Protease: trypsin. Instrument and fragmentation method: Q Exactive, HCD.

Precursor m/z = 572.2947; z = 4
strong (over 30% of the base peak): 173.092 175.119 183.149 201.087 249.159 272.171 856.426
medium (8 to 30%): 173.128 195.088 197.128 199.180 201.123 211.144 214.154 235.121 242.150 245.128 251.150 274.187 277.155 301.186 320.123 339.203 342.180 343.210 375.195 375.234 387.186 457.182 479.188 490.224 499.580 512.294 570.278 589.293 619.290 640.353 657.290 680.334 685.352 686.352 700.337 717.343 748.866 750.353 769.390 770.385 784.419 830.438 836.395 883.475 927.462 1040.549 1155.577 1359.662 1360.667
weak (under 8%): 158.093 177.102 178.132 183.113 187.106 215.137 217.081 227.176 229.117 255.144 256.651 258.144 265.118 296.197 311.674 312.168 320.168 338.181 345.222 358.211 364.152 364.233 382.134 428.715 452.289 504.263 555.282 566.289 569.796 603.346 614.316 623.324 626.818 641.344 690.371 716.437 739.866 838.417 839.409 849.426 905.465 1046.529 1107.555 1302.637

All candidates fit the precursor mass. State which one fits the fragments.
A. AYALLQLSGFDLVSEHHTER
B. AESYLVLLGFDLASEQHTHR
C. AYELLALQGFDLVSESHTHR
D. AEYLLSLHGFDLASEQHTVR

Candidate D, AEYLLSLHGFDLASEQHTVR.

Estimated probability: 0.99
Annotation: {"175.119": "y1", "274.187": "y2", "375.234": "y3", "512.294": "y4", "256.651": "y4++", "640.353": "y5", "769.390": "y6", "856.426": "y7", "428.715": "y7++", "927.462": "y8", "1040.549": "y9", "1155.577": "y10", "1302.637": "y11", "1359.662": "y12", "680.334": "y12++", "748.866": "y13++", "499.580": "y13+++", "905.465": "y16++", "201.087": "b2", "364.152": "b3", "566.289": "b10++", "158.093": "y1-NH3", "358.211": "y3-NH3", "623.324": "y5-NH3", "311.674": "y5-H2O++", "312.168": "y5-NH3++", "838.417": "y7-H2O", "739.866": "y13-H2O++", "173.092": "a2", "320.123": "int GFD", "338.181": "int SLH", "387.186": "int DLAS", "457.182": "int HGFD", "1360.667": "y12 13C"}
Probably co-isolated: KGDEIAAVVLQVDAER, charge 3, m/z 571.64; its peaks: y3 375.195, y4 490.224, y5 589.293, b6 614.316, b7 685.352, b8 784.419, y7 830.438